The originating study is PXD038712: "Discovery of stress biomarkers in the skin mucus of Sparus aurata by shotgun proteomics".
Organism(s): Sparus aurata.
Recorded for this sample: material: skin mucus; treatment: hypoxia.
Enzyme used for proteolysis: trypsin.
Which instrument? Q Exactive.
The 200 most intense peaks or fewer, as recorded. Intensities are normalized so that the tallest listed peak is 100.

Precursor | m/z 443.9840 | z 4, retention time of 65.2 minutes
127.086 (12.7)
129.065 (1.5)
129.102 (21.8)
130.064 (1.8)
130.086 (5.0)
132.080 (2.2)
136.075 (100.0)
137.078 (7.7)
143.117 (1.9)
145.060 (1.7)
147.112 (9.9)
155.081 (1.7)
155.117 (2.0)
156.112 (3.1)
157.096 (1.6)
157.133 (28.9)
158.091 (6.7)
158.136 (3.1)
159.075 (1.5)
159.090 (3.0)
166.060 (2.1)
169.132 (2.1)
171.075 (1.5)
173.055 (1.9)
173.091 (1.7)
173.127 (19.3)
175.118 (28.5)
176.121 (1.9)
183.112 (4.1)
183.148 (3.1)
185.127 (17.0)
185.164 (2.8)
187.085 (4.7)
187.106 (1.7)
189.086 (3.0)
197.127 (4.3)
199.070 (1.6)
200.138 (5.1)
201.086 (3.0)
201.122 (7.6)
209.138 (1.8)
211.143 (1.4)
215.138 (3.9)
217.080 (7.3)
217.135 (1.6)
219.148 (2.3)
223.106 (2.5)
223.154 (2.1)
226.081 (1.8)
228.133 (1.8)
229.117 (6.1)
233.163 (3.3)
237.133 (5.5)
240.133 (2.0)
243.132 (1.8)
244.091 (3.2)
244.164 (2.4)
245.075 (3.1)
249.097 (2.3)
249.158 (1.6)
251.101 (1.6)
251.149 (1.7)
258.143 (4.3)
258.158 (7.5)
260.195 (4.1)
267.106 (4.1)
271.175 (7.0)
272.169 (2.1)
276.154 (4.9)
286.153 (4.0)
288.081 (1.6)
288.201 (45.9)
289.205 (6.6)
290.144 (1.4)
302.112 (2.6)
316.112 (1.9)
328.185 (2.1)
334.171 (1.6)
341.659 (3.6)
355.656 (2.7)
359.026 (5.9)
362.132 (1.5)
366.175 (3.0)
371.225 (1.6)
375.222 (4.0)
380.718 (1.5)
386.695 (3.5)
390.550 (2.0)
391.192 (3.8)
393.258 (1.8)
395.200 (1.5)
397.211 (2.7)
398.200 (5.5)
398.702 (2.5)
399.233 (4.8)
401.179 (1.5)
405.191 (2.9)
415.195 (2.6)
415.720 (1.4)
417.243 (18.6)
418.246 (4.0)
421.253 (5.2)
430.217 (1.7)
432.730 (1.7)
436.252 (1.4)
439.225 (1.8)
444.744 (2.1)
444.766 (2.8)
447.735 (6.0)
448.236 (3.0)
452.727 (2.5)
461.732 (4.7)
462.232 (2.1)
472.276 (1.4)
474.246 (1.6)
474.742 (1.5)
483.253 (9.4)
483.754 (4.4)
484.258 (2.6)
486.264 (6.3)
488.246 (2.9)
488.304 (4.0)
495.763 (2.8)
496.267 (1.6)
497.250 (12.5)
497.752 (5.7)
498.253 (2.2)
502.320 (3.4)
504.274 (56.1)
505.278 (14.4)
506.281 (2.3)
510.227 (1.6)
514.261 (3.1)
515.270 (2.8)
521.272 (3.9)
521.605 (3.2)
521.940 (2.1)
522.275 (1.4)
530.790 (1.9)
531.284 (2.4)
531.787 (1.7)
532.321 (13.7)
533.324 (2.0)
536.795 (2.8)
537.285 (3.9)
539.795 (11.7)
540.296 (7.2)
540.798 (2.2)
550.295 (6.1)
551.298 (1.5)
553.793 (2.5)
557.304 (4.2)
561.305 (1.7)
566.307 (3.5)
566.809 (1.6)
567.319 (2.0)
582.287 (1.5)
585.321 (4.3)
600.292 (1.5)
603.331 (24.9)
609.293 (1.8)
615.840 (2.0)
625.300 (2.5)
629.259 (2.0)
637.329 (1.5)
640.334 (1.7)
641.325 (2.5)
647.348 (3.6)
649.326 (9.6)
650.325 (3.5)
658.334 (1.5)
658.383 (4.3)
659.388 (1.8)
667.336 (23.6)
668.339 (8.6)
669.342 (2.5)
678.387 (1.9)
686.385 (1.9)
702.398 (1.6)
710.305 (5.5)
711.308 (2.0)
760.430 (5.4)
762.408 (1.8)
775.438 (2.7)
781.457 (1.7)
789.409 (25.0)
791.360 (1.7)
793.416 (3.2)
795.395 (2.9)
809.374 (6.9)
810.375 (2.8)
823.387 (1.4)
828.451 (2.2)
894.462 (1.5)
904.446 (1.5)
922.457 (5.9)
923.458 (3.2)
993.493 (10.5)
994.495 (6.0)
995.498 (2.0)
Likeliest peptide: ALVHEKDEAIYSEIR
Posterior probability: 0.99
PTMs: none
Formula: C78H125N21O26
Mass error: -2.0 ppm
Matched intensity: 53%
Bond coverage: 12 of 14
Protein match: Proteasome activator subunit 2 (PSME2, A0A671YD76)
Protein's organism: Sparus aurata
Peaks accounted for:
| m/z | ion |
|---|---|
| 136.075 | imm. Y |
| 504.274 | y4 |
| 288.201 | y2 |
| 157.133 | a2 |
| 175.118 | y1 |
| 667.336 | y5 |
| 417.243 | y3 |
| 185.127 | b2 |
| 505.278 | y4 isotope |
| 497.250 | b9(2+) |
| 993.493 | b9 |
| 649.326 | y5-H2O |
| 668.339 | y5 isotope |
| 137.078 | imm. Y isotope |
| 217.080 | internal-SE |
| 271.175 | y2-NH3 |
| 158.091 | y1-NH3 |
| 289.205 | y2 isotope |
| 486.264 | y4-H2O |
| 550.295 | b5 |
| 994.495 | b9 isotope |
| 922.457 | b8 |
| 497.752 | b9(2+) isotope |
| 237.133 | internal-VH |
| 421.253 | b4 |
| 399.233 | y3-H2O |
| 461.732 | b8(2+) |
| 258.143 | internal-EK |
| 267.106 | internal-HE |
| 418.246 | y3 isotope |
| 215.138 | internal-EI-CO |
| 650.325 | y5-H2O isotope |
| 793.416 | b7 |
| 923.458 | b8 isotope |
| 158.136 | a2 isotope |
| 245.075 | internal-DE |
| 189.086 | internal-SE-CO |
| 366.175 | internal-VHE |
| 201.086 | internal-EA |
| 488.246 | b9-H2O(2+) |
| 397.211 | b7(2+) |
| 223.106 | internal-YS-CO |
| 452.727 | b8-H2O(2+) |
| 669.342 | y5 2nd isotope |
| 553.793 | b10(2+) |
| 249.097 | internal-HE-H2O |
| 506.281 | y4 2nd isotope |
| 498.253 | b9(2+) 2nd isotope |
| 462.232 | b8(2+) isotope |
| 240.133 | internal-EK-H2O |
| 995.498 | b9 2nd isotope |
| 678.387 | b6 |
| 316.112 | internal-DEA |
| 176.121 | y1 isotope |
| 393.258 | a4 |
| 209.138 | internal-VH-CO |
| 243.132 | internal-EI |
| 762.408 | y6-H2O |
| 173.091 | internal-EA-CO |
| 334.171 | y5(2+) |
| 251.101 | internal-YS |
| 510.227 | internal-HEKD |
| 199.070 | internal-SE-H2O |
| 904.446 | b8-H2O |
| 551.298 | b5 isotope |
| 395.200 | internal-HEK |
| 894.462 | a8 |